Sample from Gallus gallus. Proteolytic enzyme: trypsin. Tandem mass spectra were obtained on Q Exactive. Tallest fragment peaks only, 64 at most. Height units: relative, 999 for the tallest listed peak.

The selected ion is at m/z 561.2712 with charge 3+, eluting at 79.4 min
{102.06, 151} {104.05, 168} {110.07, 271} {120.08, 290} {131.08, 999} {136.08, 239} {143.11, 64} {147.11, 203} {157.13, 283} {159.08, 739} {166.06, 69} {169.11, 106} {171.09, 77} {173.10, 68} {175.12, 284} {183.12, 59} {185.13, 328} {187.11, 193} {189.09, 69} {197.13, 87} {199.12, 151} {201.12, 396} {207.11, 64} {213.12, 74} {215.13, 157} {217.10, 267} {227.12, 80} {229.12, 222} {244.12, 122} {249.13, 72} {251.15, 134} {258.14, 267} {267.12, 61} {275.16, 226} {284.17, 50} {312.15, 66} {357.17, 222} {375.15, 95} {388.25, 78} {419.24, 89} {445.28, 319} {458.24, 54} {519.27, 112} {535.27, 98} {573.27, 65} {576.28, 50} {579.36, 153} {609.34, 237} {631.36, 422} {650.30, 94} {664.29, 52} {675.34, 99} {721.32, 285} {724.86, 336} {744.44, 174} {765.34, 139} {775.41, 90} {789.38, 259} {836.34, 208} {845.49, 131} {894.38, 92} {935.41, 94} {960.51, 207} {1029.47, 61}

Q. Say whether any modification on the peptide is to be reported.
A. None.

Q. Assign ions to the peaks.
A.
  147.11 y1
  576.28 y4
  675.34 y5
  519.27 b4
  650.30 b5
  765.34 b6
  894.38 b7
  573.27 y9-H2O 2+
  102.06 imm E
  104.05 imm M
  110.07 imm H
  120.08 imm F
  136.08 imm Y

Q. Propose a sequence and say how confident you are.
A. RFNTMDELVEHYK
Assignment confidence: 0.99
Further peaks fit a co-eluting peptide: SADTLWGIQK, 2+, precursor 559.80. Ions: b4 375.15, y4 445.28, y5 631.36, y6 744.44, y7 845.49, y8 960.51